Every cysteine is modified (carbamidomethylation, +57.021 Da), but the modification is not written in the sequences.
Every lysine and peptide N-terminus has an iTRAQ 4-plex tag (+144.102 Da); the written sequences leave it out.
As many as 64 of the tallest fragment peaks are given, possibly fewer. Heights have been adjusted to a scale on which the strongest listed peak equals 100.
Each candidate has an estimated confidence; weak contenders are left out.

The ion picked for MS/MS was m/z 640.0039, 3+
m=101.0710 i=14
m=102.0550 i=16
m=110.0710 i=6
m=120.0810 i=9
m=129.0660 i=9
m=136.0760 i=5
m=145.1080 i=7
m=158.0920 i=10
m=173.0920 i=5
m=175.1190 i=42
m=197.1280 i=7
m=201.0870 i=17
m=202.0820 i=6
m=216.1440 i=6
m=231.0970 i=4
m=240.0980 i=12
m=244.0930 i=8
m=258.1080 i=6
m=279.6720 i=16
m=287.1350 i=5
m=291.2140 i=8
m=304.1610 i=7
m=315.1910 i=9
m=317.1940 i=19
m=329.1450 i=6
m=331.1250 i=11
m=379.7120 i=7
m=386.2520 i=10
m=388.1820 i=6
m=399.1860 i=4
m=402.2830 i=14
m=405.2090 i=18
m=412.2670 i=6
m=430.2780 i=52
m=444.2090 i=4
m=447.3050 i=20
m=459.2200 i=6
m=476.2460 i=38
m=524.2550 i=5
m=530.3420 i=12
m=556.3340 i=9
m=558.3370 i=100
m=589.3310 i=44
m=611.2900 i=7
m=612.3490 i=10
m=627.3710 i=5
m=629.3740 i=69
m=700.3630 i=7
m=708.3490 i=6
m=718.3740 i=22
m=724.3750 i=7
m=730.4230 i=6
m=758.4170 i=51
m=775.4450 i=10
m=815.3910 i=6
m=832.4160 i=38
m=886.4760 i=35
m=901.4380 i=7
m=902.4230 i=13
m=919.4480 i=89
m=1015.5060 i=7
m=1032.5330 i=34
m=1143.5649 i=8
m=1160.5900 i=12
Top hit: ATLQAEQLSNELATER, 0.99
Mods: only the fixed ones | Formula: C77[13C]3H136N23[15N]O30 | Mass error: -1.4 ppm | Intensity explained: 85% | Backbone bonds with an ion: 15 of 15 | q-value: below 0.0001 | Protein's organism: Mus musculus | Stretches of unproven order: none
Ion assignments:
m=101.0710 i=14 <imm. Q>
m=102.0550 i=16 <imm. E>
m=110.0710 i=6 <?>
m=120.0810 i=9 <?>
m=129.0660 i=9 <?>
m=136.0760 i=5 <?>
m=145.1080 i=7 <tag ion>
m=158.0920 i=10 <y1-NH3+>
m=173.0920 i=5 <AT internal>
m=175.1190 i=42 <y1+>
m=197.1280 i=7 <?>
m=201.0870 i=17 <AE internal>
m=202.0820 i=6 <SN internal>
m=216.1440 i=6 <b1+>
m=231.0970 i=4 <TE internal>
m=240.0980 i=12 <EQ-H2O internal>
m=244.0930 i=8 <NE internal>
m=258.1080 i=6 <EQ internal>
m=279.6720 i=16 <?>
m=287.1350 i=5 <y2-NH3+>
m=291.2140 i=8 <?>
m=304.1610 i=7 <y2+>
m=315.1910 i=9 <?>
m=317.1940 i=19 <b2+>
m=329.1450 i=6 <QAE internal>
m=331.1250 i=11 <SNE internal>
m=379.7120 i=7 <?>
m=386.2520 i=10 <?>
m=388.1820 i=6 <y3-NH3+>
m=399.1860 i=4 <?>
m=402.2830 i=14 <a3+>
m=405.2090 i=18 <y3+>
m=412.2670 i=6 <b3-H2O+>
m=430.2780 i=52 <b3+>
m=444.2090 i=4 <LSNE internal>
m=447.3050 i=20 <?>
m=459.2200 i=6 <y4-NH3+>
m=476.2460 i=38 <y4+>
m=524.2550 i=5 <?>
m=530.3420 i=12 <a4+>
m=556.3340 i=9 <?>
m=558.3370 i=100 <b4+>
m=589.3310 i=44 <y5+>
m=611.2900 i=7 <?>
m=612.3490 i=10 <b5-NH3+>
m=627.3710 i=5 <?>
m=629.3740 i=69 <b5+>
m=700.3630 i=7 <y6-H2O+>
m=708.3490 i=6 <?>
m=718.3740 i=22 <y6+>
m=724.3750 i=7 <?>
m=730.4230 i=6 <a6+>
m=758.4170 i=51 <b6+>
m=775.4450 i=10 <?>
m=815.3910 i=6 <y7-NH3+>
m=832.4160 i=38 <y7+>
m=886.4760 i=35 <b7+>
m=901.4380 i=7 <y8-H2O+>
m=902.4230 i=13 <y8-NH3+>
m=919.4480 i=89 <y8+>
m=1015.5060 i=7 <y9-NH3+>
m=1032.5330 i=34 <y9+>
m=1143.5649 i=8 <y10-NH3+>
m=1160.5900 i=12 <y10+>

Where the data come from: Material from Mus musculus was analysed. The sample: material: sperm; itraq mix: Cmtm4 knockout and wild type. Digestion: trypsin. Measured on Q Exactive.